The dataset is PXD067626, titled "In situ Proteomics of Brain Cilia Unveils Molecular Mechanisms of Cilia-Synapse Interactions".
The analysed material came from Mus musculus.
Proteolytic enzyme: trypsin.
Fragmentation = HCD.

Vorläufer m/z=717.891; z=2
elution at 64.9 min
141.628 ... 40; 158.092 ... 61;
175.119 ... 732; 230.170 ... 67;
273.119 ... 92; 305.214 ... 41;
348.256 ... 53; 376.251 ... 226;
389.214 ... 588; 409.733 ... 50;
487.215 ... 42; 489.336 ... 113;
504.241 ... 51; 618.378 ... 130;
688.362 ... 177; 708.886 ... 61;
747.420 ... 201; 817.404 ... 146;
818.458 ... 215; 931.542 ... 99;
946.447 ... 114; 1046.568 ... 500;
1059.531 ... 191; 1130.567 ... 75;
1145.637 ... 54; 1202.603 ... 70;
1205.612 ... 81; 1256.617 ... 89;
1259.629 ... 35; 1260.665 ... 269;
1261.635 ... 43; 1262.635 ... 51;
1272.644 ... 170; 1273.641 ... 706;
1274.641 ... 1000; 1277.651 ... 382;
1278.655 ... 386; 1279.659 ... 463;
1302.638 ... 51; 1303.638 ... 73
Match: (+304.21)-AIEEALDVDR
Match confidence: 99%
PTMs: a TMTpro tag on the N-terminus
Chemical formula: C55[13C]7H104N14[15N]2O22
Monoisotopic mass: 1433.7687 Da
Cleavages seen: 9 of 9
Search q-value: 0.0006
Taxon: Mus musculus
Termini: one end was not made by the enzyme
Peak assignments:
175.119: y1
389.214: y3
1046.568: b7
1260.665: b9
376.251: b1
818.458: b5
747.420: b4
1059.531: y9
688.362: y6
817.404: y7
618.378: b3
946.447: y8
489.336: b2
931.542: b6
273.119: y2-NH3
708.886: precursor-H2O(2+)
158.092: y1-NH3
1145.637: b8
348.256: a1
504.241: y4
487.215: y4-NH3
305.214: cleaved tag